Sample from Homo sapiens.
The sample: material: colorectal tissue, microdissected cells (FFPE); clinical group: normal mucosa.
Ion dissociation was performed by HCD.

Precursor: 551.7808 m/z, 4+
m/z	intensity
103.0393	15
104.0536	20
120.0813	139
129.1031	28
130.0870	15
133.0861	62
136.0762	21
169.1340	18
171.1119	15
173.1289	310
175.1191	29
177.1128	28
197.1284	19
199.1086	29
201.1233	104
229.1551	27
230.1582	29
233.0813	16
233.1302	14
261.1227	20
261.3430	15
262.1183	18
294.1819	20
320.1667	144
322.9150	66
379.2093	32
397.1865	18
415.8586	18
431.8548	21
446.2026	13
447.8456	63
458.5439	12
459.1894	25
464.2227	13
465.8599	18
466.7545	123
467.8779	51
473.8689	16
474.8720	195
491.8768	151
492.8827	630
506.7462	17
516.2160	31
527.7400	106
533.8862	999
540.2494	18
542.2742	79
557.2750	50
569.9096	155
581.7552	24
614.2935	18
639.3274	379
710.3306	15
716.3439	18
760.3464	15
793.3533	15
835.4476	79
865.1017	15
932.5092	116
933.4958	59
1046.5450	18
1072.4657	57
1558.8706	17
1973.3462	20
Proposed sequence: SLPTMEGPPTFNPPVPYFGR - 0.90
Mods: none
Calculated monoisotopic mass: 2203.0772 Da
Share of listed intensity explained: 35%
Protein: Galectin-4 (LGALS4, P56470)
Residues: 178-197
Residues whose order the peaks leave open: S1-L2, P3-F11, P14-V15, F18-G19
Peak assignments:
639.3274,y(5)
173.1289,a(2)
320.1667,y(5)^2
120.0813,immonium F
466.7545,y(8)^2
932.5092,y(8)
201.1233,b(2)
835.4476,y(7)
542.2742,y(4)
557.2750,internal PPTFN
379.2093,y(3)
516.2160,internal PTMEG
175.1191,y(1)
459.1894,internal PTME
136.0762,immonium Y
104.0536,immonium M
294.1819,internal PPV
1046.5450,y(9)